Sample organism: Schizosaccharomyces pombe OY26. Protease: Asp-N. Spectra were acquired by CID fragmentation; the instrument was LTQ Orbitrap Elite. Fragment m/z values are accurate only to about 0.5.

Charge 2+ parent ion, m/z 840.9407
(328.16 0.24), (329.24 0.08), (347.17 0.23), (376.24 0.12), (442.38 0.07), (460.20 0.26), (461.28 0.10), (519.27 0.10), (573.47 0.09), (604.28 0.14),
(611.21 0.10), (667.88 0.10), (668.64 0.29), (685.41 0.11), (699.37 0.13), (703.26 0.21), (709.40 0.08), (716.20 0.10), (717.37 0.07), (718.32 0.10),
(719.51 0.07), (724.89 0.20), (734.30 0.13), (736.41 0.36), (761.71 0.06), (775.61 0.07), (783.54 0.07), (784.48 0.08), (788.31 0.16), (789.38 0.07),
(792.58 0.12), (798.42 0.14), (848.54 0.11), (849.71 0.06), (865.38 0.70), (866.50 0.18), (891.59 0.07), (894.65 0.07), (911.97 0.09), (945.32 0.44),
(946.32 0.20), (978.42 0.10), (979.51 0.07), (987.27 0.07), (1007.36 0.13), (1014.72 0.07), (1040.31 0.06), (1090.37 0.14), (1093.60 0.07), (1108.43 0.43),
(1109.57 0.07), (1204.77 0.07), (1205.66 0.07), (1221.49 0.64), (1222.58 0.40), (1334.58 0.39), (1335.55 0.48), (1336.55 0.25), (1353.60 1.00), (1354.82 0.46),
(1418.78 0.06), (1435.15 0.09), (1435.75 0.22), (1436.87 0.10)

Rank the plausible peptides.
DVLPYDIEYLLTNL, confident

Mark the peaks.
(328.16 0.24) b3, (329.24 0.08) n/a, (347.17 0.23) y3, (376.24 0.12) n/a, (442.38 0.07) n/a, (460.20 0.26) y4, (461.28 0.10) y4 13C, (519.27 0.10) n/a, (573.47 0.09) y5, (604.28 0.14) n/a,
(611.21 0.10) n/a, (667.88 0.10) n/a, (668.64 0.29) n/a, (685.41 0.11) n/a, (699.37 0.13) n/a, (703.26 0.21) b6, (709.40 0.08) n/a, (716.20 0.10) n/a, (717.37 0.07) n/a, (718.32 0.10) y6-H2O,
(719.51 0.07) n/a, (724.89 0.20) n/a, (734.30 0.13) n/a, (736.41 0.36) y6, (761.71 0.06) n/a, (775.61 0.07) n/a, (783.54 0.07) n/a, (784.48 0.08) n/a, (788.31 0.16) a7, (789.38 0.07) n/a,
(792.58 0.12) n/a, (798.42 0.14) b7-H2O, (848.54 0.11) n/a, (849.71 0.06) n/a, (865.38 0.70) y7, (866.50 0.18) y7 13C, (891.59 0.07) n/a, (894.65 0.07) n/a, (911.97 0.09) n/a, (945.32 0.44) b8,
(946.32 0.20) b8 13C, (978.42 0.10) y8, (979.51 0.07) y8 13C, (987.27 0.07) n/a, (1007.36 0.13) n/a, (1014.72 0.07) n/a, (1040.31 0.06) n/a, (1090.37 0.14) b9-H2O, (1093.60 0.07) y9, (1108.43 0.43) b9,
(1109.57 0.07) b9 13C, (1204.77 0.07) n/a, (1205.66 0.07) n/a, (1221.49 0.64) b10, (1222.58 0.40) b10 13C, (1334.58 0.39) b11, (1335.55 0.48) n/a, (1336.55 0.25) n/a, (1353.60 1.00) y11, (1354.82 0.46) n/a,
(1418.78 0.06) n/a, (1435.15 0.09) n/a, (1435.75 0.22) b12, (1436.87 0.10) b12 13C

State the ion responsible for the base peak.
m/z 1353.60 is identified as y11, representing the last 11 residues (PYDIEYLLTNL), charge 1+.

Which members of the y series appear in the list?
y3, y4, y5, y6, y7, y8, y9 and y11.

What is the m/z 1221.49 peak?
mz=1221.49; ion=b10; description=the first 10 residues (DVLPYDIEYL), charge 1+

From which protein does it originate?
Damage-control phosphatase SPAC806.04c (SPAC806.04c, Q9UT55), residues 286 to 299.